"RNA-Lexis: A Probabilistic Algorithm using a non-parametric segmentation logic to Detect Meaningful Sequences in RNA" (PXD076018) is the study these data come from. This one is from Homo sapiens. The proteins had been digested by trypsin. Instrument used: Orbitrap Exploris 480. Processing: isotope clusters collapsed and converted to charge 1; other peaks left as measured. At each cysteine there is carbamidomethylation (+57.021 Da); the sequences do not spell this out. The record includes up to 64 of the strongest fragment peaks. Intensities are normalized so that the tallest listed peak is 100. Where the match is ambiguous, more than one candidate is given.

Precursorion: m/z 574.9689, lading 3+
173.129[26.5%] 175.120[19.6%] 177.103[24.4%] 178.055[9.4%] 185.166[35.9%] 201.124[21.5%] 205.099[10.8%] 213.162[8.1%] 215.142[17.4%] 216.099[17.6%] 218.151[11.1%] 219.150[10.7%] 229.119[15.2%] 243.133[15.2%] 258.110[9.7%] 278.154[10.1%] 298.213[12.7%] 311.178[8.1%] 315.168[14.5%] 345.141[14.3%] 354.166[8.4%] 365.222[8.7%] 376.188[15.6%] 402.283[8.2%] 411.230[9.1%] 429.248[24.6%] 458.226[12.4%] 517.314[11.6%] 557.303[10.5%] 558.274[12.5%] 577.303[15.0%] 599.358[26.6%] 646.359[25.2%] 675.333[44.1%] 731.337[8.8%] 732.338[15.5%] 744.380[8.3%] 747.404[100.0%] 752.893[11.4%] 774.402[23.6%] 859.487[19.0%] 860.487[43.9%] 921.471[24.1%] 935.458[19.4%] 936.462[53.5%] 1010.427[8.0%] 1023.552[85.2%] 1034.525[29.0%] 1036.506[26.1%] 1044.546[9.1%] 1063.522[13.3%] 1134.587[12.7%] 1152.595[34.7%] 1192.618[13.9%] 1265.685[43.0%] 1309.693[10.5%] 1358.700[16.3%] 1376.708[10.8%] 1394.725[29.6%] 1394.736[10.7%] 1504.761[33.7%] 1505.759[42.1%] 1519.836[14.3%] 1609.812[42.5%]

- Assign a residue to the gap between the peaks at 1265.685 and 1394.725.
  The gap is 129.040, which matches glutamate (E), residue mass 129.043.

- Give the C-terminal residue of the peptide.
  Arginine [R].

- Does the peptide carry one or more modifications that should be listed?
  None to report.

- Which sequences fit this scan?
  LSQELEYLTEDVKR (99%)

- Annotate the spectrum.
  [(747.404, "y6"), (1023.552, "y8"), (860.487, "y7"), (1265.685, "y10"), (1609.812, "y13"), (1505.759, "y12-NH3"), (1152.595, "y9"), (1504.761, "y12-H2O"), (1394.725, "y11"), (173.129, "a2"), (646.359, "y5"), (201.124, "b2"), (175.120, "y1"), (216.099, "int(SQ)"), (215.142, "int(LT)"), (243.133, "int(EL)"), (315.168, "y5-NH3^2"), (345.141, "int(SQE)"), (1134.587, "y9-H2O"), (458.226, "b4"), (517.314, "y4"), (752.893, "y12-H2O^2"), (1376.708, "y11-H2O"), (258.110, "int(QE)"), (402.283, "y3")]

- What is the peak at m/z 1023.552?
  For m/z 1023.552, the assignment is y8: the last 8 residues (YLTEDVKR), charge 1+.

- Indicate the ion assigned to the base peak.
  The ion observed at m/z 747.404 is y6. It represents the last 6 residues (TEDVKR), charge 1+.

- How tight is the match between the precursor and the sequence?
  The deviation from the calculated m/z of 574.9685 is +0.7 ppm.